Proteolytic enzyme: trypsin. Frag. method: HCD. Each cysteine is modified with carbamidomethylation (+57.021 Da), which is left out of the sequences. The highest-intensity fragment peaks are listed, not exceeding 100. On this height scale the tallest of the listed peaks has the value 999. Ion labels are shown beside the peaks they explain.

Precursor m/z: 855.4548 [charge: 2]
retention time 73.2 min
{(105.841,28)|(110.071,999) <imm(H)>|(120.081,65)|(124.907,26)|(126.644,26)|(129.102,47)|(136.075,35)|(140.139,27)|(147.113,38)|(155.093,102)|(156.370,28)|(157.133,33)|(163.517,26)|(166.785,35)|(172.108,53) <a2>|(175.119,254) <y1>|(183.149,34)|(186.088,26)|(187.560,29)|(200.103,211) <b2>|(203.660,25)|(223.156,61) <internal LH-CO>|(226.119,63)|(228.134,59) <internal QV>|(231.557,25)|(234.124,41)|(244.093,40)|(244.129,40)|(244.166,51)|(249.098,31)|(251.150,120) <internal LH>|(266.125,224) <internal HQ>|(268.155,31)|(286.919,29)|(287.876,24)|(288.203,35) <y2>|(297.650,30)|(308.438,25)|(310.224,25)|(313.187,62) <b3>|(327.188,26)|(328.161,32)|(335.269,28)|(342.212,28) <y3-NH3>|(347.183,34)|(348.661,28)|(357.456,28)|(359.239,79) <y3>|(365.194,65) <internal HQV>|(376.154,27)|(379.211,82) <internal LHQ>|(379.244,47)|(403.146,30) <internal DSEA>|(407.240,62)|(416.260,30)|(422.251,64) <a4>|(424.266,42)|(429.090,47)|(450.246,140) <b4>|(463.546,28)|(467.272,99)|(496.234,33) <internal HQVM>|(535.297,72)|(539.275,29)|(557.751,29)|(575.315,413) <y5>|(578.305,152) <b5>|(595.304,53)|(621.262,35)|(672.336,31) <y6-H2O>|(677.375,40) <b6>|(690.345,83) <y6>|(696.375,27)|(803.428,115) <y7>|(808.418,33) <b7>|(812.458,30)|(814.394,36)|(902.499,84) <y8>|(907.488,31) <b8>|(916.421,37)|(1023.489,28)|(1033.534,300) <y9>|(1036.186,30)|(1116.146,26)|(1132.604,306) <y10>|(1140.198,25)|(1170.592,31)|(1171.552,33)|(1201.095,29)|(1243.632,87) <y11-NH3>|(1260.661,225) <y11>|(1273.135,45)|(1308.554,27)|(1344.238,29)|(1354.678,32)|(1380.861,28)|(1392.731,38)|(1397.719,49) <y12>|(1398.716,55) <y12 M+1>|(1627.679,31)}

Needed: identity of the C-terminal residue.
It is arginine (R).

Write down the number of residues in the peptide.
15 residues long.

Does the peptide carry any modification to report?
Yes, as follows: carbamylation on the N-terminus.

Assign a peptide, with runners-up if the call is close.
1. [Carbamyl]-GVLHQVMVLDSEALR (firm, 99%)

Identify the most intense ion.
The ion imm(H) gives the peak at m/z 110.071; it corresponds to the immonium ion of histidine.